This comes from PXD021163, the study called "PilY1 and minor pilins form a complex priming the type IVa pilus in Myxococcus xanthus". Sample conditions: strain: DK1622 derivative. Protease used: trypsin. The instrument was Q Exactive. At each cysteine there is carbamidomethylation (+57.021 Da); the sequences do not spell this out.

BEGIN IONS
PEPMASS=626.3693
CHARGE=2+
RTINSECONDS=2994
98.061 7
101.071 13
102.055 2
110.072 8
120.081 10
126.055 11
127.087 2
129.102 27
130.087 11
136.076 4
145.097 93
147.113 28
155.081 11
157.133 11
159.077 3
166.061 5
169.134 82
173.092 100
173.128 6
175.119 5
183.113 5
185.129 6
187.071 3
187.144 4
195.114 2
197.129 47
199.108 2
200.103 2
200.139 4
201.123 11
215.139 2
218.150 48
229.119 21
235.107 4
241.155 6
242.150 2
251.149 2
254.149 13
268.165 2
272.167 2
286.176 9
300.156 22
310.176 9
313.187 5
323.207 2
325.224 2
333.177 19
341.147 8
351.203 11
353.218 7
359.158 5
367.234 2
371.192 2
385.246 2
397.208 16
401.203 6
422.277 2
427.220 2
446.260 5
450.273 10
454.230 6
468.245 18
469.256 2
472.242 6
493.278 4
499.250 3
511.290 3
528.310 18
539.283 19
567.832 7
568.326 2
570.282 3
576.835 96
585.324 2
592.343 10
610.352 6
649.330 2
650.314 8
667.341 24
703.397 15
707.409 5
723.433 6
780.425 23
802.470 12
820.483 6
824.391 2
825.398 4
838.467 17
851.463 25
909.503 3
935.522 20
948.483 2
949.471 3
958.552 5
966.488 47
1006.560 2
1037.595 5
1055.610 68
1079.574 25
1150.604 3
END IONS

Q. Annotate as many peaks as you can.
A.
ion	m/z
y(1)	147.113
y(2)	218.150
y(3)	333.177
y(4)	446.260
y(7)	703.397
y(8)	802.470
y(10)	958.552
y(11)	1055.610
y(11) 2+	528.310
y(12) 2+	576.835
b(2)	197.129
b(4)	351.203
b(5)	450.273
b(8)	707.409
y(1)-H2O	129.102
y(1)-NH3	130.087
y(2)-H2O	200.139
y(2)-NH3	201.123
y(11)-H2O	1037.595
y(12)-H2O 2+	567.832
y(12)-NH3 2+	568.326
a(2)	169.134
a(4)	323.207
a(5)	422.277
int PGV	254.149
int IN(+0.98)A	300.156
int GVVG	313.187
int PGVV	353.218
int PGVVGT	511.290

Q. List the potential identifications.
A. VPPGVVGTVIN(+0.98)AK (near certain, 99%)

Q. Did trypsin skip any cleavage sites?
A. None.

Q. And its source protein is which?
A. DNA-directed RNA polymerase subunit beta (rpoB, Q1D7U3), residues 943 to 955.